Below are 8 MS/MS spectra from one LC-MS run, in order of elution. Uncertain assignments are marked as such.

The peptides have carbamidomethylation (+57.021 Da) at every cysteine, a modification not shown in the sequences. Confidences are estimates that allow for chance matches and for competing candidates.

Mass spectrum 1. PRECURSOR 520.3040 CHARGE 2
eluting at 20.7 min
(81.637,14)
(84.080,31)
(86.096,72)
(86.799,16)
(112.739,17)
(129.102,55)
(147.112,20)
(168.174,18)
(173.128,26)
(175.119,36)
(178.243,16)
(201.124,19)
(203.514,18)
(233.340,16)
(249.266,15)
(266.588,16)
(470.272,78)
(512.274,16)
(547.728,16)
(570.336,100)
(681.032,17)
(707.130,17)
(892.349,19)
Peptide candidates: not identified
Neutral mass: 1038.593 Da

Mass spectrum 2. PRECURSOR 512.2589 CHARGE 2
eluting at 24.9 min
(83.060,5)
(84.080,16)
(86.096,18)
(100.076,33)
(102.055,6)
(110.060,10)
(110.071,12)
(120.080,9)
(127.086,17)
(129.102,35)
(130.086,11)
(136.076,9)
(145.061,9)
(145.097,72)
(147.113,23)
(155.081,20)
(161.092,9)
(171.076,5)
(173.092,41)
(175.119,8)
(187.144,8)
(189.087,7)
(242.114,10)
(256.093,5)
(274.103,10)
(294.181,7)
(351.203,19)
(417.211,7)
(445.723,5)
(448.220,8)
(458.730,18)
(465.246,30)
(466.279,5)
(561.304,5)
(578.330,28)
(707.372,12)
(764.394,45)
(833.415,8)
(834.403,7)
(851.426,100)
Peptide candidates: not identified
Neutral mass: 1022.503 Da

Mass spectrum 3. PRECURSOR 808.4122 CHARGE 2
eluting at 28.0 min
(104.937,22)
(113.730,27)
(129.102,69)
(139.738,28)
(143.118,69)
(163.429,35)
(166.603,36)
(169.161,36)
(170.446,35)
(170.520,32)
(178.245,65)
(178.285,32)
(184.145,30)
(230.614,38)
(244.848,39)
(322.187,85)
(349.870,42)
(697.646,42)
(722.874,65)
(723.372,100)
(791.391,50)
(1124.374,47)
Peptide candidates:
  RTPAYAMYRSPFR | tentative
Neutral mass: 1614.810 Da
Annotation:
(104.937,22) unassigned
(113.730,27) unassigned
(129.102,69) unassigned
(139.738,28) unassigned
(143.118,69) unassigned
(163.429,35) unassigned
(166.603,36) unassigned
(169.161,36) unassigned
(170.446,35) unassigned
(170.520,32) unassigned
(178.245,65) unassigned
(178.285,32) unassigned
(184.145,30) unassigned
(230.614,38) unassigned
(244.848,39) unassigned
(322.187,85) y2
(349.870,42) unassigned
(697.646,42) unassigned
(722.874,65) unassigned
(723.372,100) unassigned
(791.391,50) b7
(1124.374,47) unassigned

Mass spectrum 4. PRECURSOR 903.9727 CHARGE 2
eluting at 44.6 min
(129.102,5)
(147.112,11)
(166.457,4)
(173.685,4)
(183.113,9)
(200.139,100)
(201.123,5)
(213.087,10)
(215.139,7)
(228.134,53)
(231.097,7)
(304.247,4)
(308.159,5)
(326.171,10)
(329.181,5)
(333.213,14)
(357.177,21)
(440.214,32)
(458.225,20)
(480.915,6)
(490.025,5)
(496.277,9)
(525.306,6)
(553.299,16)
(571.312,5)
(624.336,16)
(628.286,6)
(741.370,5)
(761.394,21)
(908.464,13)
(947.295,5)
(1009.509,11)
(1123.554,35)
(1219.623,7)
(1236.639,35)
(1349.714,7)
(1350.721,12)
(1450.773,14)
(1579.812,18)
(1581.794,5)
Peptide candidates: not identified
Neutral mass: 1805.931 Da

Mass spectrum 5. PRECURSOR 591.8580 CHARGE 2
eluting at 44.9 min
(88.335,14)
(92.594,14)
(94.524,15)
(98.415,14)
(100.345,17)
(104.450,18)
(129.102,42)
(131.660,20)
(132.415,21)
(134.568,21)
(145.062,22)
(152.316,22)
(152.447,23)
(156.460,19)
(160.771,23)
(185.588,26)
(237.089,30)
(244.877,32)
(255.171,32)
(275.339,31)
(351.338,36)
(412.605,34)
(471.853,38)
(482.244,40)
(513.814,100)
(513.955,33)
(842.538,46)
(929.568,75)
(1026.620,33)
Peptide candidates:
  GVPSINLIEIK | good
Neutral mass: 1181.701 Da
Annotation:
(88.335,14) unassigned
(92.594,14) unassigned
(94.524,15) unassigned
(98.415,14) unassigned
(100.345,17) unassigned
(104.450,18) unassigned
(129.102,42) a2
(131.660,20) unassigned
(132.415,21) unassigned
(134.568,21) unassigned
(145.062,22) unassigned
(152.316,22) unassigned
(152.447,23) unassigned
(156.460,19) unassigned
(160.771,23) unassigned
(185.588,26) unassigned
(237.089,30) unassigned
(244.877,32) unassigned
(255.171,32) unassigned
(275.339,31) unassigned
(351.338,36) unassigned
(412.605,34) unassigned
(471.853,38) unassigned
(482.244,40) unassigned
(513.814,100) y9++
(513.955,33) unassigned
(842.538,46) y7
(929.568,75) y8
(1026.620,33) y9

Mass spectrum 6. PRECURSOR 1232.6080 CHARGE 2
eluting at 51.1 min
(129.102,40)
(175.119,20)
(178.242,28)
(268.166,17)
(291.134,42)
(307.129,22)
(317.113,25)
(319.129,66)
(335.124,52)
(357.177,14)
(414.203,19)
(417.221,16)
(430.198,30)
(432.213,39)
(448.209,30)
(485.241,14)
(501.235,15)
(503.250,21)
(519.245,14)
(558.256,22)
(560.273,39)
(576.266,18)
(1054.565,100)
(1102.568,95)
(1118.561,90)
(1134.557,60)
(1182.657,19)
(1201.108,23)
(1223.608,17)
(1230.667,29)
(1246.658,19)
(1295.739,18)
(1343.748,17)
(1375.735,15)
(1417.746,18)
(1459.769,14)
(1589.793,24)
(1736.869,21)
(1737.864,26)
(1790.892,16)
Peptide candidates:
  DLSPESVFGDSVSVTLYNHELR | tentative
Neutral mass: 2463.201 Da
Annotation:
(129.102,40) unassigned
(175.119,20) y1
(178.242,28) unassigned
(268.166,17) unassigned
(291.134,42) unassigned
(307.129,22) unassigned
(317.113,25) unassigned
(319.129,66) unassigned
(335.124,52) unassigned
(357.177,14) unassigned
(414.203,19) unassigned
(417.221,16) unassigned
(430.198,30) unassigned
(432.213,39) unassigned
(448.209,30) unassigned
(485.241,14) unassigned
(501.235,15) unassigned
(503.250,21) unassigned
(519.245,14) unassigned
(558.256,22) unassigned
(560.273,39) unassigned
(576.266,18) unassigned
(1054.565,100) unassigned
(1102.568,95) unassigned
(1118.561,90) y20++
(1134.557,60) unassigned
(1182.657,19) unassigned
(1201.108,23) unassigned
(1223.608,17) precursor-H2O++
(1230.667,29) unassigned
(1246.658,19) unassigned
(1295.739,18) unassigned
(1343.748,17) unassigned
(1375.735,15) unassigned
(1417.746,18) y12
(1459.769,14) unassigned
(1589.793,24) y14
(1736.869,21) y15
(1737.864,26) y15 isotope
(1790.892,16) unassigned

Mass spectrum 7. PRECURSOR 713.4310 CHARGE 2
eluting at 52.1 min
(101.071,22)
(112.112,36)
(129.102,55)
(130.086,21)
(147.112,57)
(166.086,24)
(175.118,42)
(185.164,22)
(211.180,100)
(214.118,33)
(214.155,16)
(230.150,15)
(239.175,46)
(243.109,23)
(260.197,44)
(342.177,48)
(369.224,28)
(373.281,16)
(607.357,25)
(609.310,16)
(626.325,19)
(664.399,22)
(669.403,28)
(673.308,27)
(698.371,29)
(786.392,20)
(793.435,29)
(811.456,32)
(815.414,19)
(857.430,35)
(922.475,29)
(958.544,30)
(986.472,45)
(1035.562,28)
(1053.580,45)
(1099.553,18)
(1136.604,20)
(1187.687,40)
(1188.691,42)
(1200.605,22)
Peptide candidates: not identified
Neutral mass: 1424.847 Da

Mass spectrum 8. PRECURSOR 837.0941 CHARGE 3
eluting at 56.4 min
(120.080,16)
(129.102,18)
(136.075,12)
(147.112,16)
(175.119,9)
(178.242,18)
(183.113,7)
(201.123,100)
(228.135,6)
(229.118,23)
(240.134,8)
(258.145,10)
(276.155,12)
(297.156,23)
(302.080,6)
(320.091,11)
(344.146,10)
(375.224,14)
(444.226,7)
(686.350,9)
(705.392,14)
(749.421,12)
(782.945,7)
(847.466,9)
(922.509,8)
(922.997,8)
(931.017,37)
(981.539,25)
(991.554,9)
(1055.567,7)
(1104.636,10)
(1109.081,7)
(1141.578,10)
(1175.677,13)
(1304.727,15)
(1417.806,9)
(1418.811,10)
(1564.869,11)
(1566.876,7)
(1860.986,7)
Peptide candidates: no reliable match
Neutral mass: 2508.260 Da
A peptide near this m/z would explain some peaks: DLNGM(+15.99)TPAQFLEALNKNFIVEK (3+, m/z 836.76): 147.112 is y1, 229.118 is b2, 276.155 is y2, 375.224 is y3, 749.421 is y6, 991.554 is y8, 1104.636 is y9, 1175.677 is y10, 1304.727 is y11, 1417.806 is y12, 1564.869 is y13

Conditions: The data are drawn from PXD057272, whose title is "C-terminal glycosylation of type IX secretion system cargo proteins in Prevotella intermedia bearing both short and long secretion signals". Taxon: Prevotella intermedia ATCC 25611 = DSM 20706. Experimental condition: strain: ATCC 25611; medium: brain-heart infusion and tryptic soy broth with hemin, vitamin K and cysteine; time: 24 h growth. Digestion enzyme: trypsin. Spectra were acquired on Orbitrap Fusion Lumos.